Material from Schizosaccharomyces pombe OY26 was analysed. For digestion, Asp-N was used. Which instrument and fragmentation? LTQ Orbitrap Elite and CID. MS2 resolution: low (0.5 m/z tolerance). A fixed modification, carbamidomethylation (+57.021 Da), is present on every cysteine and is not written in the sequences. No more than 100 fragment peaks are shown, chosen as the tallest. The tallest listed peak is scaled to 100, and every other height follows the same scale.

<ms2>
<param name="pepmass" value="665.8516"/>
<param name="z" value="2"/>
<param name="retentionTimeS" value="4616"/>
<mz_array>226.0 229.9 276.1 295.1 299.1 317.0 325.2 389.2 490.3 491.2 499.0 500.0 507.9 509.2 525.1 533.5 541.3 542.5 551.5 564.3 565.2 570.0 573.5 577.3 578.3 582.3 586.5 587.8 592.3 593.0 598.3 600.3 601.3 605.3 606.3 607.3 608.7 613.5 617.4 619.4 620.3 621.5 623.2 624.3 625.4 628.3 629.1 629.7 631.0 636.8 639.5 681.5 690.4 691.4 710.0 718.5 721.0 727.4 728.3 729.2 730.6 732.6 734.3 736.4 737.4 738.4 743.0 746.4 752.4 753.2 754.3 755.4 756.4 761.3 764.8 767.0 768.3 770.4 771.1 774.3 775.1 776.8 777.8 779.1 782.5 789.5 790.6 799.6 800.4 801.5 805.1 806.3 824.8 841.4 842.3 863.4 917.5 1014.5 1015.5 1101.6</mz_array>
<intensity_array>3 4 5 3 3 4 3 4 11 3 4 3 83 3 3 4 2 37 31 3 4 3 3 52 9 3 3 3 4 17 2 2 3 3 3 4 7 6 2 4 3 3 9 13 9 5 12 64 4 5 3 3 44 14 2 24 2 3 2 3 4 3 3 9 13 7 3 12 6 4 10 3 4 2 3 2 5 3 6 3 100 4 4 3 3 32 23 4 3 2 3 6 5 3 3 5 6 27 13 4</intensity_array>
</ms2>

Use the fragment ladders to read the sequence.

The neutral mass calculated from the precursor m/z 665.8516 and charge 2+ is 1329.689 Da.

We read the y series from the C-terminus, starting from water plus a proton (19.018):
y2 276.1: +257.1 = a gap that fits A + W, or C(+57.02) + P, or E + K/Q, or R + T (order open)
y3 389.2: +113.1 = L/I
y4 490.3: +101.1 = T
y5 577.3: +87.0 = S
y6 690.4: +113.1 = L/I
y7 789.5: +99.1 = V
y8 917.5: +128.0 = K/Q
y9 1014.5: +97.0 = P
y10 1101.6: +87.1 = S
Remaining mass between the last y ion and MH+: 229.1 = a gap that fits D + N, or K/Q + T (order open)

b ions in order from the N-terminus, measured from a proton (1.007):
b? 317.0: +316.0 = a gap that fits C(+57.02) + R (order open)
b? 754.3: +437.3 = a gap, not read here
b? 841.4: +87.1 = S

Combined: <gap 229.1>SP(K/Q)VLSTL<gap 257.1>. These steps give only the mass of each gap. L = Leu or Ile.

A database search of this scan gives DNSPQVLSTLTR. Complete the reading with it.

DN weighs 229.070, for the gap of 229.1.
TR weighs 257.149, for the gap of 257.1.
Its calculated mass is 1329.689 Da, and the precursor gives 1329.689.

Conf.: 99%
Assignments:
276.1: y2
389.2: y3
490.3: y4
577.3: y5
690.4: y6
789.5: y7
917.5: y8
1014.5: y9
507.9: y9++
1101.6: y10
551.5: y10++
317.0: b3
754.3: b7
841.4: b8
542.5: y10-H2O++
299.1: b3-H2O
525.1: b5-NH3
623.2: b6-H2O
624.3: b6-NH3
736.4: b7-H2O
737.4: b7-NH3
491.2: y4 iso1
578.3: y5 iso1
691.4: y6 iso1
738.4: b7-NH3 iso1
755.4: b7 iso1
1015.5: y9 iso1